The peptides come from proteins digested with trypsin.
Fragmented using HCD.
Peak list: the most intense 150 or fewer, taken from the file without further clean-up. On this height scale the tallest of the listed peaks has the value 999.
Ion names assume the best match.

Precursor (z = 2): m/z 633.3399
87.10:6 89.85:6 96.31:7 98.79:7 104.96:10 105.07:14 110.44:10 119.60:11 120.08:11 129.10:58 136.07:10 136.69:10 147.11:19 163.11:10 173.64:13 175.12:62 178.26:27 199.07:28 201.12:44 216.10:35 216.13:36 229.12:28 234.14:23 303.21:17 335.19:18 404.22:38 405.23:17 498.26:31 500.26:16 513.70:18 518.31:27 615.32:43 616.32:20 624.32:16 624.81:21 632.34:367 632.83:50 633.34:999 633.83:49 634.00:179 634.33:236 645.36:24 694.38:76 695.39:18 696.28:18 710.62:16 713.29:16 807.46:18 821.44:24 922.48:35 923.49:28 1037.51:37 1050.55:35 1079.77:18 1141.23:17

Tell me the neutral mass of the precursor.
It comes to 1264.665 Da, via (m/z − 1.00728) × 2.

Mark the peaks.
y(1) +K 147.11 | y(2) +S 234.14 | y(3) +T 335.19 | y(4) +Y 498.26 | y(6) +PV 694.38 | y(7) +I 807.46 | y(8) +D 922.48 | y(9) +Q 1050.55 | b(2) +SK 216.13 | y(1)-H2O 129.10 | parent(2+) 633.34 | immonium Y 136.07 | parent(2+) iso1 633.83 | y(6) iso1 695.39

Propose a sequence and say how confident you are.
SKQDIPVYTSK, 0.99